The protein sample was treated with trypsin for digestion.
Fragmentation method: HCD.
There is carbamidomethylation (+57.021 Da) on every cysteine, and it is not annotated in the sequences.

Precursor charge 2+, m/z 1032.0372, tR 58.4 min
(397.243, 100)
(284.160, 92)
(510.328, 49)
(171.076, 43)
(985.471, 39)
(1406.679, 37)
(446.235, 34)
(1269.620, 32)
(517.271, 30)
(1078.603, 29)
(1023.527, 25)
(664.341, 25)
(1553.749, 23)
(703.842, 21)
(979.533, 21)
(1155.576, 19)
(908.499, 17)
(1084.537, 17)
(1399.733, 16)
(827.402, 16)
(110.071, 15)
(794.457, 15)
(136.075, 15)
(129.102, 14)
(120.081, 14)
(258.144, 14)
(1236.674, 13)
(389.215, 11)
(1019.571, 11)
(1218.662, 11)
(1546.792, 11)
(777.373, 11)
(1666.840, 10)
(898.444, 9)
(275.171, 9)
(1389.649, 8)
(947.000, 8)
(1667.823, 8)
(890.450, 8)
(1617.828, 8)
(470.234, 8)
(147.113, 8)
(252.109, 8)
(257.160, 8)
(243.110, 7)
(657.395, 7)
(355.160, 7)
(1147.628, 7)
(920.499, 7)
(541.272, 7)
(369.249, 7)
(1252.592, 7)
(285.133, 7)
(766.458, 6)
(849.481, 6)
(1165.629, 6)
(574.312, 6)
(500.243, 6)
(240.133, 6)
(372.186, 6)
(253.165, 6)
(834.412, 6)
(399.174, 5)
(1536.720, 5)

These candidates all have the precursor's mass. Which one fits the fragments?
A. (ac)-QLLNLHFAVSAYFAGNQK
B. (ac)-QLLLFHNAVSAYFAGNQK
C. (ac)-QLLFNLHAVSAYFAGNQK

B; (ac)-QLLLFHNAVSAYFAGNQK. Matches among the b and y ions: 25 for A, 32 for B and 25 for C.

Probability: 99%
Ion assignments:
  147.113 y1
  275.171 y2
  389.215 y3
  446.235 y4
  517.271 y5
  664.341 y6
  827.402 y7
  898.444 y8
  985.471 y9
  1084.537 y10
  1155.576 y11
  1269.620 y12
  1406.679 y13
  703.842 y13++
  1553.749 y14
  777.373 y14++
  1666.840 y15
  947.000 y17++
  171.076 b1
  284.160 b2
  397.243 b3
  510.328 b4
  657.395 b5
  794.457 b6
  908.499 b7
  979.533 b8
  1078.603 b9
  1165.629 b10
  1236.674 b11
  1399.733 b12
  1546.792 b13
  1617.828 b14
  129.102 y1-H2O
  257.160 y2-H2O
  258.144 y2-NH3
  372.186 y3-NH3
  500.243 y5-NH3
  1252.592 y12-NH3
  1389.649 y13-NH3
  1536.720 y14-NH3
  1147.628 b10-H2O
  574.312 b10-H2O++
  1218.662 b11-H2O
  369.249 a3
  766.458 a6
  1023.527 prec-NH3++
  243.110 internal NQ
  252.109 internal HN
  285.133 internal FH
  399.174 internal FHN
  110.071 immonium H
  120.081 immonium F
  136.075 immonium Y